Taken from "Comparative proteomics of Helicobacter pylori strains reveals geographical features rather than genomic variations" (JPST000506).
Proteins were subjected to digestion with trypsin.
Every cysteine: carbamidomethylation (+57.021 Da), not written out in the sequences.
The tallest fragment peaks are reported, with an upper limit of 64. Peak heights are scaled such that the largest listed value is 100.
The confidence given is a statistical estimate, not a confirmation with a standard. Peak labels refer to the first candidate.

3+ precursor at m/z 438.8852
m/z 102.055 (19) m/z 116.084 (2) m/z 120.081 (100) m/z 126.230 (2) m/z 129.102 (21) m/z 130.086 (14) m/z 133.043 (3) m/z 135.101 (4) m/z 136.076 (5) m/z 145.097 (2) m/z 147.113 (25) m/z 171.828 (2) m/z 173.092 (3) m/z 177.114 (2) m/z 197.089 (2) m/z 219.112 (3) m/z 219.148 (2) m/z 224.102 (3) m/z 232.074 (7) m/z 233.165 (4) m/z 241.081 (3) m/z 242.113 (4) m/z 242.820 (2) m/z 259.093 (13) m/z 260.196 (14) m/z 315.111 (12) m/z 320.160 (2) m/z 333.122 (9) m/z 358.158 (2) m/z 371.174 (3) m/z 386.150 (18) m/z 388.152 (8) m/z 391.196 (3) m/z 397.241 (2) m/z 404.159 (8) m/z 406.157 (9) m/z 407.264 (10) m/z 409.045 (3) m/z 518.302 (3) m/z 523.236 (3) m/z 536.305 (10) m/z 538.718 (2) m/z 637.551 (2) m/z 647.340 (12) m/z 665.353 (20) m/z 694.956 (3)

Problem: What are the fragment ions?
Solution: {"y(1) +K": 147.113, "y(2) +L": 260.196, "y(3) +F": 407.264, "y(4) +E": 536.305, "y(5) +E": 665.353, "b(2) +AC": 232.074, "b(3) +T": 333.122, "b(4) +A": 404.159, "y(1)-H2O": 129.102, "y(1)-NH3": 130.086, "y(4)-H2O": 518.302, "y(5)-H2O": 647.340, "b(3)-H2O": 315.111, "b(4)-H2O": 386.150, "internal TA-CO": 145.097, "internal TA": 173.092, "internal AF": 219.112, "internal EE-H2O": 241.081, "internal EE": 259.093, "internal TAF": 320.160, "internal VEE": 358.158, "internal EEF-H2O": 388.152, "internal EEF": 406.157, "Imm-E": 102.055, "Imm-F": 120.081, "Imm-C(cam)": 133.043}

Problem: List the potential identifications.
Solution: ACTAFVEEFLK
Reliability: very high
Other candidates: nothing close

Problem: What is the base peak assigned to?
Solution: m/z 120.081, ion Imm-F, the immonium ion of phenylalanine.

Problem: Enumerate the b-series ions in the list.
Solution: b2, b3 and b4.

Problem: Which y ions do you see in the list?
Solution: y1, y2, y3, y4 and y5.